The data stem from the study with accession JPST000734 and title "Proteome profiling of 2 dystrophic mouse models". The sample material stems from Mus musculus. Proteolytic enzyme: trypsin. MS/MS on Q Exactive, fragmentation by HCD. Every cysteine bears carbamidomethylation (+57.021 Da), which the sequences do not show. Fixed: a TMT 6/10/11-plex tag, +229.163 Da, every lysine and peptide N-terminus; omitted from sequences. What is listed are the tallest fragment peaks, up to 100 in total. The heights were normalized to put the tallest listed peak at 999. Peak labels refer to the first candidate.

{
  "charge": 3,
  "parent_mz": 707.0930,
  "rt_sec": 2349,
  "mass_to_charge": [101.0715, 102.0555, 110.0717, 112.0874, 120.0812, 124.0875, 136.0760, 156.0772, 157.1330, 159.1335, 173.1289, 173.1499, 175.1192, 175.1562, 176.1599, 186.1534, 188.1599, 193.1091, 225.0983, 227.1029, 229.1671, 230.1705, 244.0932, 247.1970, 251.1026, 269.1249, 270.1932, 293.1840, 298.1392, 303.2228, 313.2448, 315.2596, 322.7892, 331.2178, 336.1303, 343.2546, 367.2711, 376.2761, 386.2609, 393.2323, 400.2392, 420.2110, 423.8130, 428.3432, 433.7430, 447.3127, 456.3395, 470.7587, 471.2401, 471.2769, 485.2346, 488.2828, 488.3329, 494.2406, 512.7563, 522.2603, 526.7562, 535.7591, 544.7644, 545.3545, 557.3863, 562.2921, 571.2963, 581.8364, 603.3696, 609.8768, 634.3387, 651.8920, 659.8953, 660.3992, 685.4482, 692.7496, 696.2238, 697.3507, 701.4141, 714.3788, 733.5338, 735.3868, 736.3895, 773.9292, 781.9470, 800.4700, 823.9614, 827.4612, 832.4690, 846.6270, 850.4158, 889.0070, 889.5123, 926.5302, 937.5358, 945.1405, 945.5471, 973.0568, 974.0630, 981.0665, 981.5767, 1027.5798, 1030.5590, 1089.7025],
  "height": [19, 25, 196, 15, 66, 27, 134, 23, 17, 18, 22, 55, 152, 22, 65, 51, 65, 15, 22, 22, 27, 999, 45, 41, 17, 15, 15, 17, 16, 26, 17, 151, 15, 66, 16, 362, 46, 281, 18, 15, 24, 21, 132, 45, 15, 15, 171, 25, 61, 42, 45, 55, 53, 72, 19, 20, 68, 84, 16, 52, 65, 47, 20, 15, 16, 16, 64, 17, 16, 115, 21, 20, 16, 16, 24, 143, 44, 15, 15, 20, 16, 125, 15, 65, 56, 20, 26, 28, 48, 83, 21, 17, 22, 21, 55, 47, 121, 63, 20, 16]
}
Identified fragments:
m/z 376.2761: y1
m/z 733.5338: y2
m/z 367.2711: y2(2+)
m/z 846.6270: y3
m/z 423.8130: y3(2+)
m/z 488.3329: y4(2+)
m/z 1089.7025: y5
m/z 545.3545: y5(2+)
m/z 609.8768: y6(2+)
m/z 660.3992: y7(2+)
m/z 781.9470: y9(2+)
m/z 832.4690: y10(2+)
m/z 889.0070: y11(2+)
m/z 343.2546: b1
m/z 456.3395: b2
m/z 557.3863: b3
m/z 685.4482: b4
m/z 800.4700: b5
m/z 1030.5590: b7
m/z 651.8920: y7-17(2+)
m/z 823.9614: y10-17(2+)
m/z 315.2596: a1
m/z 428.3432: a2
m/z 701.4141: precursor-17(3+)
m/z 101.0715: imm(Q)
m/z 102.0555: imm(E)
m/z 230.1705: cleaved tag
m/z 889.5123: y11(2+) iso1
Assignment: LITQDTENELKK (confidence 99%)
Modifications: only the fixed ones
Precursor error: +3.2 ppm
Share of listed intensity explained: 51%
Bonds covered: 11 of 11
Residues the ladder does not order: none